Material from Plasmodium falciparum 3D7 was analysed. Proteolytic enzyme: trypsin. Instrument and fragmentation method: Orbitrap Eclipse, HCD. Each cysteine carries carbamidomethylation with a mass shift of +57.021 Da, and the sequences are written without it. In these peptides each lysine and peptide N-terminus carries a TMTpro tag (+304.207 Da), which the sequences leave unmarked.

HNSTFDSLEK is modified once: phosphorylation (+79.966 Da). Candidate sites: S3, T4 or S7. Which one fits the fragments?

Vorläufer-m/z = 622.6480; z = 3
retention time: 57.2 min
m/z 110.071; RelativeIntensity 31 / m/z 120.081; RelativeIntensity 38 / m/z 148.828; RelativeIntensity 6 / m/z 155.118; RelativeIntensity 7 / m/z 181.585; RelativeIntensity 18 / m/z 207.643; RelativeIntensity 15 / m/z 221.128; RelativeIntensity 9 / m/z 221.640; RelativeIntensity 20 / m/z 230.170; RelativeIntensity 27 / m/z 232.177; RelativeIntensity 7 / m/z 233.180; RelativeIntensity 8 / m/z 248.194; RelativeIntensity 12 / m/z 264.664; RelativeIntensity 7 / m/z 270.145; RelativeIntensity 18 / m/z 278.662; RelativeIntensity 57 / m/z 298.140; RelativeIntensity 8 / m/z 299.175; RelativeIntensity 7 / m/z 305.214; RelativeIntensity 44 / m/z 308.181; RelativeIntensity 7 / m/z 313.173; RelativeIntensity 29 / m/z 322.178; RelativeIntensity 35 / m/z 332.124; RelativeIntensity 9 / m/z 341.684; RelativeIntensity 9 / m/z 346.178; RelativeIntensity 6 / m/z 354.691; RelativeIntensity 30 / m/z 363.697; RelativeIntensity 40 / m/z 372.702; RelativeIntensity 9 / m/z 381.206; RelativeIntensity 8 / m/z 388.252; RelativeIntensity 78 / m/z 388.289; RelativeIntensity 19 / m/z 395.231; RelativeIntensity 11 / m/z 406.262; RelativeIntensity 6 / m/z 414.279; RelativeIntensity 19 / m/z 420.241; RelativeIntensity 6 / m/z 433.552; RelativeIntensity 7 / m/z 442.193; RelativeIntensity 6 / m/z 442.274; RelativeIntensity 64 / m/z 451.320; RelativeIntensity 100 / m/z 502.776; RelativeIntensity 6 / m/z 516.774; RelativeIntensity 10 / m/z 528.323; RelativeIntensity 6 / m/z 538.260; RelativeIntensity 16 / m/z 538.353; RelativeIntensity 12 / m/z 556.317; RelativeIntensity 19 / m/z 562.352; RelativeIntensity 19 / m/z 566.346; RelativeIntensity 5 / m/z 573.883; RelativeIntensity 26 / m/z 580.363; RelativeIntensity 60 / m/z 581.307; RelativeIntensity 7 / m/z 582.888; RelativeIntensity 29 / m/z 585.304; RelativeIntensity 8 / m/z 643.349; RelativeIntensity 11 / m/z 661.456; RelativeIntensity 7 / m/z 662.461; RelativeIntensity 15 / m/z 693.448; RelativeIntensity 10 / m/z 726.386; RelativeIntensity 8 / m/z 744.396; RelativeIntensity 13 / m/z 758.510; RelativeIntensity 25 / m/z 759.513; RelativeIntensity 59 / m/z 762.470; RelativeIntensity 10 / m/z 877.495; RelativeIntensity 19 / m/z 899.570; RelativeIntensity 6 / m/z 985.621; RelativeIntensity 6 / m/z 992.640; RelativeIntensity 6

Modified at S7: HNSTFDS[Phospho]LEK. Checked against b4^2 at 372.702 and b4 at 744.396: S7 fits, no fit for T4. Compatible with b3^2 at 322.178, b3 at 643.349 and b4 at 744.396: S7. Not compatible: S3.

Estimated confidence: almost certain
Ion assignments: 110.071 = imm H, 120.081 = imm F, 221.640 = b1^2, 278.662 = b2^2, 305.214 = tag ion, 313.173 = b3-18^2, 322.178 = b3^2, 363.697 = b4-18^2, 372.702 = b4^2, 414.279 = a1, 442.274 = b1, 451.320 = y1, 528.323 = a2, 538.260 = b7-98^2, 556.317 = b2, 562.352 = y2-18, 580.363 = y2, 643.349 = b3, 693.448 = y3, 726.386 = b4-18, 744.396 = b4, 762.470 = y4-98, 877.495 = y5-98